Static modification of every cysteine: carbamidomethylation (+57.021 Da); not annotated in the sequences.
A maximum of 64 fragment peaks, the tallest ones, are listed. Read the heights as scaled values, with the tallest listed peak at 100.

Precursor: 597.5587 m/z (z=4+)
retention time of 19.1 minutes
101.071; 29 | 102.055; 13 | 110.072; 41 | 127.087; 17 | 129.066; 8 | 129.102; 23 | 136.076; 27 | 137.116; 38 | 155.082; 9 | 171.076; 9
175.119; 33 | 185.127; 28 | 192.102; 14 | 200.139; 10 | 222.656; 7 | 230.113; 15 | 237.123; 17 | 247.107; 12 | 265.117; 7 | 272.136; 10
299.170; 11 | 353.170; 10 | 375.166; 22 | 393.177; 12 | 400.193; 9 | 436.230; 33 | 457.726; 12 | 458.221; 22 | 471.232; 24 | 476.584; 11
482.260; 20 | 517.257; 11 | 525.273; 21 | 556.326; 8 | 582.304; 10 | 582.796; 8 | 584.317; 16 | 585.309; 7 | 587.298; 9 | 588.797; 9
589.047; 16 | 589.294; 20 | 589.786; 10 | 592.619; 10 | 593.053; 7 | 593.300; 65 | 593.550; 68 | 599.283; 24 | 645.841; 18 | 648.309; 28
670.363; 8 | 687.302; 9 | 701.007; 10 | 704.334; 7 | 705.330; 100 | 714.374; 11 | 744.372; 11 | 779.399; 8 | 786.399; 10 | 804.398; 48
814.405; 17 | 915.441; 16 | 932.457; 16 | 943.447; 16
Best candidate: RDQALTEEHARQQHNERLR
Match probability: 0.99
Formula: C96H159N39O33
Mass error: +4.0 ppm
Bonds covered: 9 of 18
Observed mass: 2386.206 Da
Residues whose order the peaks leave open: T6-E7, H9-E16, R17-L18
Matched peaks:
101.071,immonium Q
102.055,immonium E
110.072,immonium H
175.119,y1+
222.656,y3++
272.136,b2+
400.193,b3+
471.232,b4+
482.260,y11+++
525.273,y12+++
584.317,b5+
593.053,precursor-H2O++++
593.300,precursor-NH3++++
593.550,precursor-NH3++++ 13C
645.841,y10-NH3++
670.363,y5-NH3+
714.374,y11-NH3++
744.372,y18+++
814.405,b7+
943.447,b8+

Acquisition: Species sampled: Homo sapiens. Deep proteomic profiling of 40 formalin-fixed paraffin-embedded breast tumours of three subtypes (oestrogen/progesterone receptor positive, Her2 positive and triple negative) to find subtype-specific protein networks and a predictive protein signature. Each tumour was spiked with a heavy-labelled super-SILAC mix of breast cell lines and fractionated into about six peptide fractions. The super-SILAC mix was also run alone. Recorded for this sample: material: breast tumour tissue (FFPE) spiked with super-SILAC mix. enzyme=trypsin. Tandem mass spectra were obtained by HCD.